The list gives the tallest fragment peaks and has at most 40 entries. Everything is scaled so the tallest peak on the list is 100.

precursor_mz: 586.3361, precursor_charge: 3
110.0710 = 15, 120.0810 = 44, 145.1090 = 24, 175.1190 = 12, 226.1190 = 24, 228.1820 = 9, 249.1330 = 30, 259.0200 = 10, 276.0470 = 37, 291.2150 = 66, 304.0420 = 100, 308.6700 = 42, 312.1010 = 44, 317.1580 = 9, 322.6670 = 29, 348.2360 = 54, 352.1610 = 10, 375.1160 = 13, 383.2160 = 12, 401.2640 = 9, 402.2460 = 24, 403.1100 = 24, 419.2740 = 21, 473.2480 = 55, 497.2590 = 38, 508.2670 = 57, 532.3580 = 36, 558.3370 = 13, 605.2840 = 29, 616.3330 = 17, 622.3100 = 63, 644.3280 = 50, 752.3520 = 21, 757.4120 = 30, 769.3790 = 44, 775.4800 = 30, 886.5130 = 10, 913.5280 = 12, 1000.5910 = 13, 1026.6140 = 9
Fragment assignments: 291.22 -> y1 +K(+144.10), 419.27 -> y2 +Q, 532.36 -> y3 +L, 775.48 -> y6 +GSV, 1000.59 -> y8 +PQ, 383.22 -> b2 +(+144.10)-TH, 497.26 -> b3 +N, 249.13 -> b3++, 644.33 -> b4 +F, 322.67 -> b4++, 757.41 -> b5 +L, 401.26 -> y2-H2O, 402.25 -> y2-NH3, 886.51 -> y7-NH3, 616.33 -> a4, 110.07 -> immonium H, 120.08 -> immonium F, 145.11 -> tag ion
Best hit: (+144.10)-THNFLPQGSVLQK(+144.10)
Certainty: almost certain, 99%
Precursor mass error: -0.6 ppm | Intensity explained: 42% | Bond coverage: 8 of 12 | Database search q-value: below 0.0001 | Taxon: Mus musculus | Neutral mass: 1755.986 Da | Order not shown by the fragments: T1-H2, P6-Q7, G8-V10

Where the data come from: The sample material stems from Mus musculus. Digestion protease: trypsin. Acquisition instrument: Q Exactive.